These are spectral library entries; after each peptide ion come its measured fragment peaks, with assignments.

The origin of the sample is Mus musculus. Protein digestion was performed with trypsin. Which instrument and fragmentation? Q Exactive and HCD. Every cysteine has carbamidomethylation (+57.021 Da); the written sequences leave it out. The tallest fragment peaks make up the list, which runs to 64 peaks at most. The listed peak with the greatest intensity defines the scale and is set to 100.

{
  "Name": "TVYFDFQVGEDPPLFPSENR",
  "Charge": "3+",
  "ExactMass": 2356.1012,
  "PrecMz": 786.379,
  "peaks": [[173.129, 35, "a2"], [173.181, 3], [175.119, 5, "y1"], [183.150, 8, "int PL-CO"], [185.092, 3, "int PS"], [187.072, 5, "int GE"], [200.140, 3], [201.124, 24, "b2"], [211.144, 5, "int PL"], [249.122, 3], [276.134, 5, "int FQ"], [283.143, 4, "int YF-CO"], [289.162, 15, "y2"], [301.649, 14, "y5 2+"], [302.099, 6, "int GED"], [304.222, 3], [308.195, 3, "int PPL"], [311.141, 4, "int YF"], [353.968, 3], [356.495, 3], [358.216, 3, "int PLF"], [364.186, 5, "b3"], [401.167, 5, "int VGED"], [426.167, 12, "int YFD"], [480.248, 5, "y8 2+"], [505.242, 5, "y4"], [523.224, 4], [528.779, 82, "y9 2+"], [583.572, 4], [585.269, 4, "y5-NH3"], [602.291, 100, "y5"], [608.279, 4], [627.287, 4], [701.299, 5], [749.358, 63, "y6"], [756.353, 5], [800.366, 5], [862.449, 14, "y7"], [901.410, 7, "b7"], [959.495, 60, "y8"], [1001.463, 5], [1056.547, 58, "y9"], [1123.530, 5], [1124.545, 14], [1301.570, 6, "b11"], [1357.639, 5, "y12"]]
}
Confidence: 99%

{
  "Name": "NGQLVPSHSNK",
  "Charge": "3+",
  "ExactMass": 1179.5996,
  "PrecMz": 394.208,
  "peaks": [[84.045, 48, "imm Q-NH3"], [84.082, 69, "imm K-NH3"], [85.041, 10], [86.097, 57, "imm L/I"], [87.056, 44, "a1"], [88.040, 98], [101.072, 26, "imm Q"], [103.051, 9], [110.072, 38, "imm H"], [120.082, 8], [127.051, 21], [129.066, 9], [129.103, 43, "y1-H2O"], [130.087, 27, "y1-NH3"], [144.077, 16, "a2"], [147.113, 23, "y1"], [155.046, 15, "b2-NH3"], [157.098, 7], [158.092, 8, "int GQ-CO"], [169.061, 8], [172.072, 32, "b2"], [175.120, 29], [185.165, 40, "int LV-CO"], [186.088, 29, "int GQ"], [197.129, 10, "int VP"], [213.161, 10, "int LV"], [214.082, 13], [224.067, 7], [225.099, 13, "int SH"], [241.130, 9], [266.078, 23], [283.104, 16, "b3-NH3"], [299.171, 13, "int GQL"], [300.132, 16, "b3"], [309.157, 29], [326.164, 10, "y6-H2O 2+"], [335.173, 96, "y6 2+"], [348.189, 18, "y3"], [351.167, 8], [384.705, 14, "y7 2+"], [385.249, 11], [406.187, 24], [409.187, 7, "int PSHS"], [415.232, 17], [424.563, 27], [430.241, 13], [458.237, 60], [466.589, 8], [466.922, 9], [475.919, 8], [485.247, 20, "y4"], [499.302, 8], [507.235, 21], [557.309, 11], [572.281, 23, "y5"], [604.252, 15], [622.263, 11], [651.321, 14, "y6-H2O"], [652.313, 10, "y6-NH3"], [669.333, 100, "y6"], [672.335, 13], [768.400, 9, "y7"], [778.386, 17], [891.468, 7]]
}
Confidence: 99%

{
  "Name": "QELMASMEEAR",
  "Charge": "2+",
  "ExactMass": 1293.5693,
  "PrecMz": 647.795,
  "peaks": [[90.611, 5], [92.328, 14], [92.333, 10], [101.072, 23, "a1"], [102.056, 7, "imm E"], [104.054, 14, "imm M"], [110.072, 6], [129.067, 6], [129.103, 11], [136.076, 60], [138.113, 5], [147.114, 10], [175.120, 33, "y1"], [185.165, 23], [186.088, 74], [196.143, 6], [197.130, 9], [212.103, 22], [230.115, 6, "a2"], [240.098, 33, "b2-H2O"], [241.083, 9, "b2-NH3"], [246.158, 21, "y2"], [249.161, 29], [258.109, 26, "b2"], [277.154, 9], [304.133, 6], [349.153, 40], [353.184, 14, "b3-H2O"], [354.168, 40, "b3-NH3"], [371.194, 10, "b3"], [402.249, 23], [409.210, 12], [417.212, 9], [484.946, 7], [496.014, 6], [507.233, 6], [544.657, 7], [562.273, 8], [635.286, 9, "y5"], [638.794, 43, "prec-H2O 2+"], [639.287, 29, "prec-NH3 2+"], [642.659, 32], [642.992, 23], [659.345, 12], [722.313, 56, "y6"], [723.337, 12], [746.378, 22], [787.884, 25], [793.347, 73, "y7"], [833.411, 100], [843.396, 13], [851.912, 25], [924.388, 53, "y8"], [946.490, 26], [1037.474, 40, "y9"], [1082.541, 9], [1109.537, 8]]
}
Confidence: 99%

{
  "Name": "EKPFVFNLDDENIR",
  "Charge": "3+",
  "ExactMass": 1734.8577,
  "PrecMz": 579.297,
  "peaks": [[120.075, 5], [120.081, 79, "imm F"], [129.103, 63], [130.087, 4], [136.076, 5], [147.113, 7], [150.385, 4], [173.128, 4], [175.120, 27, "y1"], [183.114, 7], [183.150, 8], [199.109, 6], [200.139, 5, "int NL-CO"], [201.124, 7], [211.146, 7], [215.140, 20], [217.135, 22, "int PF-CO"], [227.103, 43], [228.136, 6, "int NL"], [240.135, 28, "b2-H2O"], [243.134, 12], [245.130, 30, "int PF"], [258.146, 9, "b2"], [259.095, 4], [261.675, 4], [262.119, 8, "int FN"], [267.117, 20], [267.153, 5], [275.208, 7], [283.141, 6], [301.154, 5], [312.412, 4], [338.147, 4], [340.188, 22], [344.197, 22, "int PFV"], [357.214, 6], [367.743, 5], [372.179, 19], [401.213, 5], [401.750, 5], [402.247, 11, "y3"], [427.591, 5], [462.292, 6], [464.280, 11], [471.251, 6], [513.278, 6, "y4-H2O"], [519.279, 7], [520.825, 9], [531.290, 38, "y4"], [583.328, 23, "b5-H2O"], [584.321, 7], [601.342, 6, "b5"], [633.877, 10], [646.317, 71, "y5"], [652.348, 7], [717.417, 19], [761.344, 100, "y6"], [830.501, 6], [844.444, 7, "b7-H2O"], [874.428, 30, "y7"], [927.553, 46], [988.479, 18, "y8"], [1003.568, 24], [1153.964, 8]]
}
Confidence: 99%